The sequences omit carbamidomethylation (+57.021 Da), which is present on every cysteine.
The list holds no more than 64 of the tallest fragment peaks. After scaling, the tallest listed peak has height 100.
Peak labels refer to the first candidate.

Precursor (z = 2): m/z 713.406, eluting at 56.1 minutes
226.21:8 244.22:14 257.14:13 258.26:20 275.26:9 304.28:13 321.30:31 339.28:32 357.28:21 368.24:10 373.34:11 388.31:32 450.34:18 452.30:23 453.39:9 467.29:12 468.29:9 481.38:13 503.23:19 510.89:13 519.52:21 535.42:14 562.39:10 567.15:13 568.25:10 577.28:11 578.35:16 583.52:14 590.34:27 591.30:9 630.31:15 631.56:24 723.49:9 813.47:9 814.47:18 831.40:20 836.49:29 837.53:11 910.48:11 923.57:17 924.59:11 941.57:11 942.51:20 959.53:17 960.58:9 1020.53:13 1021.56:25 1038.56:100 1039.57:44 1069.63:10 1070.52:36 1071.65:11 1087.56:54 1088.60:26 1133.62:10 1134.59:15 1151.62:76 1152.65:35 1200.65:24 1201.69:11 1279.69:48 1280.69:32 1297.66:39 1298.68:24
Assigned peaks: b2 226.21, y2-18 257.14, y2 275.26, b3-18 321.30, b3 339.28, y3 388.31, b4-17 450.34, b4 467.29, y4 503.23, b5-18 577.28, b5-17 578.35, y5 590.34, y5 13C 591.30, b6 723.49, y7-18 813.47, y7-17 814.47, y7 831.40, b7 836.49, b7 13C 837.53, b8 923.57, b8 13C 924.59, y8-17 942.51, y8 959.53, y8 13C 960.58, b9-18 1020.53, b9-17 1021.56, b9 1038.56, b9 13C 1039.57, y9-17 1070.52, y9-17 13C 1071.65, y9 1087.56, y9 13C 1088.60, b10-18 1133.62, b10-17 1134.59, b10 1151.62, b10 13C 1152.65, y10 1200.65, y10 13C 1201.69, b11 1279.69, b11 13C 1280.69, y11 1297.66, y11 13C 1298.68
Suggested sequence: KPIQQQLSDIQK 99%
Theoretical neutral mass: 1424.7987 Da
Explained intensity: 77%
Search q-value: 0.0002
Source protein: Phosphate-specific transport system accessory protein PhoU (phoU, Q6MP49)
Neutral mass: 1424.797 Da

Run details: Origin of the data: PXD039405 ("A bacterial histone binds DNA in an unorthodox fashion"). Experimental condition: organism: Bdellovibrio bacteriovorus; material: cells; extract: sucrose gradient top fraction (soluble cytosolic proteins); method: LTQ Orbitrap Velos, CID, 120 min stepped gradient. The digesting enzyme was trypsin. Precursors were fragmented using CID. Low-resolution MS/MS; allow 0.5 m/z on fragment masses.